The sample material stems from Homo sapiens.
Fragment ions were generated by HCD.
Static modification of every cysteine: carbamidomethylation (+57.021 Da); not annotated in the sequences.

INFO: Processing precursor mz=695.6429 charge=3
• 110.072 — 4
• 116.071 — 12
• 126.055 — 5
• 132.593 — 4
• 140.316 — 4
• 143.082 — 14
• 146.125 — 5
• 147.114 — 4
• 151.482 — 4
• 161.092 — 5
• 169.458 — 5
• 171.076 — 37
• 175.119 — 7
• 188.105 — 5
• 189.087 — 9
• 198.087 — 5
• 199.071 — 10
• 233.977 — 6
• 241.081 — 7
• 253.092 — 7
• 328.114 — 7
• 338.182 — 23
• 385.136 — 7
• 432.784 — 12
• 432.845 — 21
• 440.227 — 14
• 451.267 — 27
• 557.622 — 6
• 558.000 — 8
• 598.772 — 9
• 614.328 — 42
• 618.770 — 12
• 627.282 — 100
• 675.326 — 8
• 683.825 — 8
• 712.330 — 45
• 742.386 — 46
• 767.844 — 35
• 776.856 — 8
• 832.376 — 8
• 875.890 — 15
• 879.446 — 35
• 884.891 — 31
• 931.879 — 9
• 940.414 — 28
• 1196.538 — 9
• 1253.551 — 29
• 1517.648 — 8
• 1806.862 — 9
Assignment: STQSEEGLGSDDHQYIYR
Confidence in the match: 99%
Modified residues: none
Molecular formula: C87H129N25O35
Calculated monoisotopic mass: 2083.9083 Da
Mass error: -0.7 ppm
Explained intensity: 76%
Bonds covered: 13 of 17
Protein's organism: Homo sapiens
Explained peaks: 110.072 (immonium H); 161.092 (a2); 171.076 (b2-H2O); 175.119 (y1); 189.087 (b2); 253.092 (int(DH)); 338.182 (y2); 440.227 (y6++); 451.267 (y3); 598.772 (y9++); 614.328 (y4); 618.770 (y10-NH3++); 627.282 (y10++); 683.825 (y11++); 712.330 (y12++); 742.386 (y5); 767.844 (y13-H2O++); 776.856 (y13++); 832.376 (b8); 875.890 (y15-H2O++); 879.446 (y6); 884.891 (y15++); 940.414 (y16-NH3++); 1196.538 (y9); 1253.551 (y10)